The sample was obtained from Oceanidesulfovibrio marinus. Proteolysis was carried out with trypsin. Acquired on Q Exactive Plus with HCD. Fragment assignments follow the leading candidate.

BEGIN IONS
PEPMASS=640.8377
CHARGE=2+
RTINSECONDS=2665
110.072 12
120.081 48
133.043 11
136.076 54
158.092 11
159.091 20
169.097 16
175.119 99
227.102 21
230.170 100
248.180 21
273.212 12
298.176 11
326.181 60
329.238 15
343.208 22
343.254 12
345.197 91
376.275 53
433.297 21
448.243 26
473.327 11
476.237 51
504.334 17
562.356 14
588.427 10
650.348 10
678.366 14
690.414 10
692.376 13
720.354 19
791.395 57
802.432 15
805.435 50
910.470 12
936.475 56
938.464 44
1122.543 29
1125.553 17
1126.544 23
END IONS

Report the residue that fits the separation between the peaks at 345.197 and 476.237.
The residue mass of methionine (M) is 131.040, which matches the gap of 131.040.

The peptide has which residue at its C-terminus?
R, that is, arginine.

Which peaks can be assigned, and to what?
175.119: y1; 343.208: y3; 805.435: y7; 936.475: y8; 345.197: b1; 476.237: b2; 720.354: b4; 791.395: b5; 938.464: b6; 158.092: y1-NH3; 326.181: y3-NH3; 448.243: a2; 910.470: a6; 169.097: internal PA; 120.081: immonium F; 230.170: whole tag

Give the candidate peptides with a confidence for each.
(tmt)-DMPFAFPAR - very strong